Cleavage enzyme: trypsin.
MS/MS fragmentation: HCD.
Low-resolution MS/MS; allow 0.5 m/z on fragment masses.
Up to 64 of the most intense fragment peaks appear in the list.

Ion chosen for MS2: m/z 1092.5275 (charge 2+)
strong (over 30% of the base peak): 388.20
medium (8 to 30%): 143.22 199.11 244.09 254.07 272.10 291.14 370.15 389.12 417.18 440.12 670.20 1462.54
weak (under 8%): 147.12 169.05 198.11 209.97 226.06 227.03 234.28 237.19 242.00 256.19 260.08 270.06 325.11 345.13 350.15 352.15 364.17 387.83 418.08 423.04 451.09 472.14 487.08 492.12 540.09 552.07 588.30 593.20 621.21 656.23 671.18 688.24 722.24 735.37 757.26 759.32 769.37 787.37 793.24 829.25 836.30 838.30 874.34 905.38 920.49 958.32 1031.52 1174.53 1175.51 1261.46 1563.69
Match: (+57.02)-ITYGETGGSSPVQDFTVPGSK
Match confidence: moderate
Fragment ions: 147.12 -> y(1) | 291.14 -> y(3) | 388.20 -> y(4) | 588.30 -> y(6) | 735.37 -> y(7) | 1174.53 -> y(11) | 1462.54 -> y(15) | 1563.69 -> y(16) | 272.10 -> b(2) | 492.12 -> b(4) | 621.21 -> b(5) | 722.24 -> b(6) | 836.30 -> b(8) | 370.15 -> y(4)-18 | 254.07 -> b(2)-18 | 417.18 -> b(3)-18 | 905.38 -> b(9)-18 | 143.22 -> a(1) | 244.09 -> a(2) | 593.20 -> a(5) | 389.12 -> y(4) iso1 | 418.08 -> b(3)-18 iso1 | 1175.51 -> y(11) iso1